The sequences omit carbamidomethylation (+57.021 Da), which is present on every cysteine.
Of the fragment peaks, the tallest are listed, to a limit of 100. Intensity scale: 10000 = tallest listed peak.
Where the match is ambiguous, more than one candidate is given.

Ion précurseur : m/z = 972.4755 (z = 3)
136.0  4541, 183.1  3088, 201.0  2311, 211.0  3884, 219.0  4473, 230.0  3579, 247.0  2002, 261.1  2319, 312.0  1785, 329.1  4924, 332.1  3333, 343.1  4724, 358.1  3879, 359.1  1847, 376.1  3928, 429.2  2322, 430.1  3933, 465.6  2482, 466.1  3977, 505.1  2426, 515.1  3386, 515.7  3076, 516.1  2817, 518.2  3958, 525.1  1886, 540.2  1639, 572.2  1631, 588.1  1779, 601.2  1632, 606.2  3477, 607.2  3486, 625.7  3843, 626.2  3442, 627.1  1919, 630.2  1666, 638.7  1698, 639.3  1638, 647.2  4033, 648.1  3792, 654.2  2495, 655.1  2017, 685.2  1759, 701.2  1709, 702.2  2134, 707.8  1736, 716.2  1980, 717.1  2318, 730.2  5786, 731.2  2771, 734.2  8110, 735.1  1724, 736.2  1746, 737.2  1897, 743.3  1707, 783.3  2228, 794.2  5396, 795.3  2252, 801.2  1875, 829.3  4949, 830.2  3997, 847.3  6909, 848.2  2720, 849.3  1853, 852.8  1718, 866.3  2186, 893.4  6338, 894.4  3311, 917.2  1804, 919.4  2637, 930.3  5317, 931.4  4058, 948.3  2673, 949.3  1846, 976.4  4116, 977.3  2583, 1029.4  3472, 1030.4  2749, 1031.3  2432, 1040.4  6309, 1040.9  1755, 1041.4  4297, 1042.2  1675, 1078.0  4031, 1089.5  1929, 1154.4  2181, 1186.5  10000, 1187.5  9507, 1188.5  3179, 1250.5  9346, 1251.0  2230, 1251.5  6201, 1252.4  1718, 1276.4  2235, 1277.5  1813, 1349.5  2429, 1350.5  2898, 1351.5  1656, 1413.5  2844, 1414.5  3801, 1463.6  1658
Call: M[+15.9949]VEETQLTVNDLIYPLFVM[+15.9949]EGEGQK (near certain)
Modifications: oxidation on M1 and oxidation on M19
Elemental formula: C128H203N29O44S2
Theoretical neutral mass: 2914.3980 Da
Mass error: +2.3 ppm
Matched intensity: 40%
Cleavages seen: 16 of 24
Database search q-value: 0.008
Protein's organism: Trichodesmium erythraeum
Measured neutral mass: 2914.405 Da
Peak identities: 136.0: immonium Y | 219.0: a_2 | 247.0: b_2 | 332.1: y_3 | 358.1: b_3-H2O | 376.1: b_3 | 505.1: b_4 | 518.2: y_5 | 588.1: b_5-H2O | 606.2: b_5 | 625.7: y_11^2 | 630.2: y_6-NH3 | 647.2: y_6 | 707.8: y_12^2 | 716.2: b_6-H2O | 734.2: b_6 | 735.1: b_6 M+1 | 794.2: y_7 | 795.3: y_7 M+1 | 829.3: b_7-H2O | 847.3: b_7 | 848.2: b_7 M+1 | 893.4: y_8 | 894.4: y_8 M+1 | 930.3: b_8-H2O | 931.4: b_8-H2O M+1 | 948.3: b_8 | 949.3: b_8 M+1 | 1029.4: b_9-H2O | 1040.4: y_9 | 1250.5: y_11 | 1276.4: b_11 | 1277.5: b_11 M+1 | 1413.5: y_12

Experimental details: The sample was sourced from Trichodesmium erythraeum IMS101. Recorded for this sample: strain: IMS101. Peptides were produced with trypsin as the protease. Instrument = Orbitrap Fusion. Low-resolution MS/MS; allow 0.5 m/z on fragment masses.